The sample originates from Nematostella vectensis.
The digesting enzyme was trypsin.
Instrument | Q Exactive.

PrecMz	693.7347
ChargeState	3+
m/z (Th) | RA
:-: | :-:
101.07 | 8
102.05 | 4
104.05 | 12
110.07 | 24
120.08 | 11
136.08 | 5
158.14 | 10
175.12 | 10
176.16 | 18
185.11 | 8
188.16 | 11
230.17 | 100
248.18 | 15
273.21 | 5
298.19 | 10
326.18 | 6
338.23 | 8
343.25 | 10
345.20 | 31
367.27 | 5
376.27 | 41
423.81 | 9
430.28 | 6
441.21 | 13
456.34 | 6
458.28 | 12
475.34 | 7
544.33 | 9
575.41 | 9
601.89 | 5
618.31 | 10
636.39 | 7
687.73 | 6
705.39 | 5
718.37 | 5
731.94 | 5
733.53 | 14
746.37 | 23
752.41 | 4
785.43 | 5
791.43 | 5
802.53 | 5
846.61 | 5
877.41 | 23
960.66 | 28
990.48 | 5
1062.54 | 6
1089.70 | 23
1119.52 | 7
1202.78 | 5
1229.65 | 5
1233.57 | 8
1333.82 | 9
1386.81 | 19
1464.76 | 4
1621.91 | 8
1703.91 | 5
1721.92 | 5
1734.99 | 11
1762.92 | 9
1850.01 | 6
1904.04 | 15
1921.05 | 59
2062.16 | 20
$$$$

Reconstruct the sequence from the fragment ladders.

The neutral mass calculated from the precursor m/z 693.7347 and charge 3+ is 2078.182 Da.

From a start of water plus a proton (19.018), the y ions read from the C-terminal end:
y1 376.27: +357.25 = K(+229.16)
y2 733.53: +357.26 = K(+229.16)
y3 846.61: +113.08 = L/I
y4 960.66: +114.05 = N
y5 1089.70: +129.04 = E
y6 1202.78: +113.08 = L/I
y7 1333.82: +131.04 = M
y9 1621.91: +288.09 = a gap (could be C(+57.02) + Q, in either order)
y10 1734.99: +113.08 = L/I
What remains between the final y ion and the whole peptide (MH+)? 344.20 = D with the terminal +229.16

b fragments, read from the N-terminus, starting with one proton (1.007):
b1 345.20: +344.19 = D with the terminal +229.16
b2 458.28: +113.08 = L/I
b3 618.31: +160.03 = C(+57.02)
b4 746.37: +128.06 = Q
b5 877.41: +131.04 = M
b6 990.48: +113.07 = L/I
b7 1119.52: +129.04 = E
b8 1233.57: +114.05 = N
b10 1703.91: +470.34 = a gap (could be K(+229.16) + L/I, in either order)
Last b -> MH+ - H2O (whole peptide): 357.27 = K(+229.16)

This spectrum was matched to [TMT6plex]-DLC[Carbamidomethyl]QMIENIK[TMT6plex]K[TMT6plex], which has a computed mass of 2078.184 Da. The ladders do not distinguish L from I.

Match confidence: 0.99
Ion assignments:
immonium Q	101.07
immonium E	102.05
immonium M	104.05
tag ion	230.17
b1	345.20
y2++	367.27
y1	376.27
y3++	423.81
a2	430.28
b2	458.28
y6++	601.89
b3	618.31
prec-H2O+++	687.73
a4	718.37
y2	733.53
b4	746.37
y3	846.61
b5	877.41
y4	960.66
b6	990.48
y5	1089.70
b7	1119.52
y6	1202.78
b8	1233.57
y7	1333.82
y9	1621.91
b10	1703.91
y10	1734.99